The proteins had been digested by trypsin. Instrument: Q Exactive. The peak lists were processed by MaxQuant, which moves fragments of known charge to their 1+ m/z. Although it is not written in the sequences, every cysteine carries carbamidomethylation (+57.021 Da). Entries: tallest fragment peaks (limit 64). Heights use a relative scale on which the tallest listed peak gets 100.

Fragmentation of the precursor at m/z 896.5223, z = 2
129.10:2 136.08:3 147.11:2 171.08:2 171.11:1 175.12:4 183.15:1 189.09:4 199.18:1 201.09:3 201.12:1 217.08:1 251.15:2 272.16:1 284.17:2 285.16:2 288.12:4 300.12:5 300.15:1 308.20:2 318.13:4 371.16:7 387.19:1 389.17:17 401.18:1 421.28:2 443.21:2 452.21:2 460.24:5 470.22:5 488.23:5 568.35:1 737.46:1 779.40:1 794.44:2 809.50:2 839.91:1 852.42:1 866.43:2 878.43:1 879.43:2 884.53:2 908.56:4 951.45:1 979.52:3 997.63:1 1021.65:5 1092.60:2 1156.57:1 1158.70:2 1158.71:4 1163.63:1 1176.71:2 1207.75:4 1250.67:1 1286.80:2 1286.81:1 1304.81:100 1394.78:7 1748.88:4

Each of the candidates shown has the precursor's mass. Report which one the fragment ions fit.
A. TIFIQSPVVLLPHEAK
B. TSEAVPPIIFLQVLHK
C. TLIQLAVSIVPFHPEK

(B)

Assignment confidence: confident
Annotation: 147.11 is y(1)+ +K; 284.17 is y(2)+ +H; 737.46 is y(6)+; 884.53 is y(7)+ +F; 1207.75 is y(10)+ +PII; 1304.81 is y(11)+ +P; 189.09 is b(2)+ +TS; 318.13 is b(3)+ +E; 389.17 is b(4)+ +A; 488.23 is b(5)+ +V; 129.10 is y(1)-H2O+; 171.08 is b(2)-H2O+; 300.12 is b(3)-H2O+; 371.16 is b(4)-H2O+; 470.22 is b(5)-H2O+; 460.24 is a(5)+; 171.11 is int AV; 201.09 is int EA; 217.08 is int SE; 251.15 is int LH; 288.12 is int SEA; 300.15 is int EAV; 308.20 is int PPI; 387.19 is int SEAV; 421.28 is int PPII; 568.35 is int PPIIF